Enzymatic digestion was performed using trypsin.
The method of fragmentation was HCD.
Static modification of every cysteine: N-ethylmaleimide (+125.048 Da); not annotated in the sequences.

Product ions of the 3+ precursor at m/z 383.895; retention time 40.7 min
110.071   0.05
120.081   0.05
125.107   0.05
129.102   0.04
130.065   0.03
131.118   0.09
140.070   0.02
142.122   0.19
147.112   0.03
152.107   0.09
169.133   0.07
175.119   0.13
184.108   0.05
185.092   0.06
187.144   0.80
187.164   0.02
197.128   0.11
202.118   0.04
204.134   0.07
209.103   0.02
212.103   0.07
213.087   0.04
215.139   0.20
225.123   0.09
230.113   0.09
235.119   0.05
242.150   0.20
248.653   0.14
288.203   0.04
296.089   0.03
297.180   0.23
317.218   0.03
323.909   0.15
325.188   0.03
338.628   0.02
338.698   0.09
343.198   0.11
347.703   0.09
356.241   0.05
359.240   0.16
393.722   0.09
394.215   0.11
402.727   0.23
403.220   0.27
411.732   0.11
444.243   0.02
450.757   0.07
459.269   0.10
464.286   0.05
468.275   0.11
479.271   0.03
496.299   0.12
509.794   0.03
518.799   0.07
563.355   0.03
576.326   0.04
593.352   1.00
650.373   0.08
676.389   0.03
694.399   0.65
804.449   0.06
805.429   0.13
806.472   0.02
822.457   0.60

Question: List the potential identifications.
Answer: LTIQTPHAIR, almost certain

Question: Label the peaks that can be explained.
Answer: 593.352 y5 | 187.144 a2 | 694.399 y6 | 822.457 y7 | 403.220 y7-NH3(2+) | 402.727 y7-H2O(2+) | 297.180 y5(2+) | 242.150 int. IQ | 215.139 b2 | 359.240 y3 | 248.653 y4(2+) | 175.119 y1 | 805.429 y7-NH3 | 496.299 y4 | 468.275 y8(2+) | 411.732 y7(2+) | 343.198 int. TIQ | 197.128 b2-H2O | 459.269 y8-H2O(2+) | 338.698 y6-H2O(2+) | 347.703 y6(2+) | 230.113 int. QT | 212.103 int. QT-H2O | 518.799 y9(2+) | 804.449 y7-H2O | 235.119 int. PH | 110.071 H immonium | 202.118 int. QT-CO | 288.203 y2 | 576.326 y5-NH3 | 479.271 y4-NH3 | 509.794 y9-H2O(2+) | 325.188 int. TIQ-H2O | 676.389 y6-H2O | 444.243 int. TIQT | 209.103 int. HA